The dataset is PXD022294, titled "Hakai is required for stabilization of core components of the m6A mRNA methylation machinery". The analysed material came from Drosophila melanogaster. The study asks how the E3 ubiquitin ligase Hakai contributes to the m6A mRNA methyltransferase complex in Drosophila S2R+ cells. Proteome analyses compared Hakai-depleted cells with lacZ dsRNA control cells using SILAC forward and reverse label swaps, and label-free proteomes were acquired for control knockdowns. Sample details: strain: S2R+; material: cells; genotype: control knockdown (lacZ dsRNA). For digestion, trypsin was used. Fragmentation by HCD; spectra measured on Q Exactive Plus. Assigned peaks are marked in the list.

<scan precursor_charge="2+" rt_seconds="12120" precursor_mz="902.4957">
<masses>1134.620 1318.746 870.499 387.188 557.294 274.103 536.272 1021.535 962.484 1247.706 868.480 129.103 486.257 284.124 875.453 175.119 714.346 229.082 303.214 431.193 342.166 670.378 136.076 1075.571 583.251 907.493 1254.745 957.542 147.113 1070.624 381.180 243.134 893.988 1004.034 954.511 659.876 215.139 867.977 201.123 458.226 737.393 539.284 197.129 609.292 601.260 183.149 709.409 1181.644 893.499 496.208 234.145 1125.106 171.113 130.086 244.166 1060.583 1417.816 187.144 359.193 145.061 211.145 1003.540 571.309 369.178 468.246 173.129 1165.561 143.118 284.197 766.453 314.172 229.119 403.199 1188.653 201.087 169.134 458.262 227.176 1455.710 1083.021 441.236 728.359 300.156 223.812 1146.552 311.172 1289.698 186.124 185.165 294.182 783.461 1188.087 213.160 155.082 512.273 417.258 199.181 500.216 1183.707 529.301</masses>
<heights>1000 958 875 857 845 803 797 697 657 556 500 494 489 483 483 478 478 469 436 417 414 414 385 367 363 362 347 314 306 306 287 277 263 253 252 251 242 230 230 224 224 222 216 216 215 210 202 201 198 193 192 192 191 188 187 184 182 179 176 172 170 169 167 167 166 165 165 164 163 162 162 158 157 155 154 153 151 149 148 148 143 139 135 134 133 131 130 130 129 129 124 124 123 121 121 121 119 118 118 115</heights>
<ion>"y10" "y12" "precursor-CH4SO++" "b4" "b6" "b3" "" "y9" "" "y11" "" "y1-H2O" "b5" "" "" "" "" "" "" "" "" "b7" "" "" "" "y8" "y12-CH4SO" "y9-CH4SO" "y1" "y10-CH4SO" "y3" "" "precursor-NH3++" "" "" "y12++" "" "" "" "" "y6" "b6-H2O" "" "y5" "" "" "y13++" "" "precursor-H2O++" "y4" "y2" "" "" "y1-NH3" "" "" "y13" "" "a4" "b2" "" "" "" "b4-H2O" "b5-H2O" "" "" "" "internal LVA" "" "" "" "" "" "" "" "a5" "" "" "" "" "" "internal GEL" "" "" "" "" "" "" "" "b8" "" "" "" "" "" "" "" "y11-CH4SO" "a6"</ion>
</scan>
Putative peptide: SGELVAILNGLKLDM[+15.9949]SK (prob. 0.99)
Mods: oxidation on M15; Elemental formula: C78H138N20O26S; Calculated monoisotopic mass: 1802.9812 Da; Mass error: -2.4 ppm; Explained intensity: 48%; Bonds covered: 14 of 16; From protein: E3 ubiquitin-protein ligase Su(dx) (Su(dx), Q9Y0H4); Location: 165-181; Measured neutral mass: 1802.977 Da